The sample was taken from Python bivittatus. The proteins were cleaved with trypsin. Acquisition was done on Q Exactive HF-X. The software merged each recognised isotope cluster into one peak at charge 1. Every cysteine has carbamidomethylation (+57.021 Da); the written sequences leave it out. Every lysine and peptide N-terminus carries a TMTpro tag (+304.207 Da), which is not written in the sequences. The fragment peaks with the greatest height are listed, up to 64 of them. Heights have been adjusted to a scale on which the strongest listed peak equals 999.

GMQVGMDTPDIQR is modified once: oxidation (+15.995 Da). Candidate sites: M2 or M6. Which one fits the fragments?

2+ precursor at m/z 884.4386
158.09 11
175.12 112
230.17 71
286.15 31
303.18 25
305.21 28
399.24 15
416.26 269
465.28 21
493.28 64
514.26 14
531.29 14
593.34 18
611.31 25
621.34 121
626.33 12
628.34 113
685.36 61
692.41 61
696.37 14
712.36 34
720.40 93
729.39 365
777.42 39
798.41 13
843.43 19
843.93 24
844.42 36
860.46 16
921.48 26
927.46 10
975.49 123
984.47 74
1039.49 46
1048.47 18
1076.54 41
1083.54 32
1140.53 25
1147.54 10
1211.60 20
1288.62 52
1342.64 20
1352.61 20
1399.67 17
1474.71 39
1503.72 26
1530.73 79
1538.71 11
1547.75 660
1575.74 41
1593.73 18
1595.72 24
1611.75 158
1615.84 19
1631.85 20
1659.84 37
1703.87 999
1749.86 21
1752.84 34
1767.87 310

A modification at M6 accounts for b2 at 493.28, b3 at 621.34 and b4 at 720.40, whereas one at M2 does not. It is on M6, making the peptide GMQVGM(+15.99)DTPDIQR.

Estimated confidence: secure, 99%
Matched peaks: 175.12 = y1 +R | 303.18 = y2 +Q | 416.26 = y3 +I | 531.29 = y4 +D | 628.34 = y5 +P | 729.39 = y6 +T | 844.42 = y7 +D | 1048.47 = y9 +GM(+15.99) | 1147.54 = y10 +V | 493.28 = b2 +GM | 621.34 = b3 +Q | 720.40 = b4 +V | 777.42 = b5 +G | 1039.49 = b7 +M(+15.99)D | 1140.53 = b8 +T | 1352.61 = b10 +PD | 158.09 = y1-17 | 286.15 = y2-17 | 399.24 = y3-17 | 514.26 = y4-17 | 611.31 = y5-17 | 712.36 = y6-17 | 927.46 = y8-64 | 984.47 = y9-64 | 1083.54 = y10-64 | 1211.60 = y11-64 | 1342.64 = y12-64 | 860.46 = b6-64 | 975.49 = b7-64 | 1076.54 = b8-64 | 1288.62 = b10-64 | 1575.74 = b12-18 | 465.28 = a2 | 593.34 = a3 | 692.41 = a4 | 1767.87 = precursor | 305.21 = intact tag